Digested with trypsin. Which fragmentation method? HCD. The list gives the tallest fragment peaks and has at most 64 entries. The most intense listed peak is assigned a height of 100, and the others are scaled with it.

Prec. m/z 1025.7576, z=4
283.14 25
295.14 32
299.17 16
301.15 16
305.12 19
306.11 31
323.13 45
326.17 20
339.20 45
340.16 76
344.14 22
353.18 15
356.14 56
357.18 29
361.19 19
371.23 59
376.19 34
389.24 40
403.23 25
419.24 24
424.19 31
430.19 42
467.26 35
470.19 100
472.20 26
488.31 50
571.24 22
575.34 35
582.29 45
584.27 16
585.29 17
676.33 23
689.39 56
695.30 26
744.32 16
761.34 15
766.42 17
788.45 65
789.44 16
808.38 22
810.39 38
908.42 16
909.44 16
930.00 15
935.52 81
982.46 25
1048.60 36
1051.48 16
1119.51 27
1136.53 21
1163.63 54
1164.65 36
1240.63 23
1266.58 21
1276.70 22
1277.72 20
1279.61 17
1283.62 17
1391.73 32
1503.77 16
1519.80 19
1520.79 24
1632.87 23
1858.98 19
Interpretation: GPIYSNEFGK(+43.01)FFEITPEENPQLQDLDIFVNSVEIK - possible
Matched peaks:
283.14 25 internal-VNS-18
295.14 32 ?
299.17 16 ?
301.15 16 internal-VNS
305.12 19 ?
306.11 31 ?
323.13 45 ?
326.17 20 ?
339.20 45 internal-PQL
340.16 76 internal-NPQ
344.14 22 internal-DLD
353.18 15 ?
356.14 56 internal-PEE
357.18 29 internal-LQD
361.19 19 internal-FVN
371.23 59 y(3)-18
376.19 34 ?
389.24 40 y(3)
403.23 25 ?
419.24 24 ?
424.19 31 internal-FFE
430.19 42 internal-NSVE
467.26 35 internal-PQLQ
470.19 100 internal-PEEN
472.20 26 internal-QDLD
488.31 50 y(4)
571.24 22 ?
575.34 35 y(5)
582.29 45 internal-PQLQD
584.27 16 ?
585.29 17 ?
676.33 23 ?
689.39 56 y(6)
695.30 26 internal-PEENPQ
744.32 16 b(7)-17
761.34 15 b(7)
766.42 17 ?
788.45 65 y(7)
789.44 16 ?
808.38 22 ?
810.39 38 ?
908.42 16 b(8)
909.44 16 ?
930.00 15 ?
935.52 81 y(8)
982.46 25 ?
1048.60 36 y(9)
1051.48 16 ?
1119.51 27 b(10)-17
1136.53 21 b(10)
1163.63 54 y(10)
1164.65 36 ?
1240.63 23 ?
1266.58 21 b(11)-17
1276.70 22 y(11)
1277.72 20 ?
1279.61 17 ?
1283.62 17 b(11)
1391.73 32 y(12)
1503.77 16 ?
1519.80 19 y(13)
1520.79 24 ?
1632.87 23 y(14)
1858.98 19 ?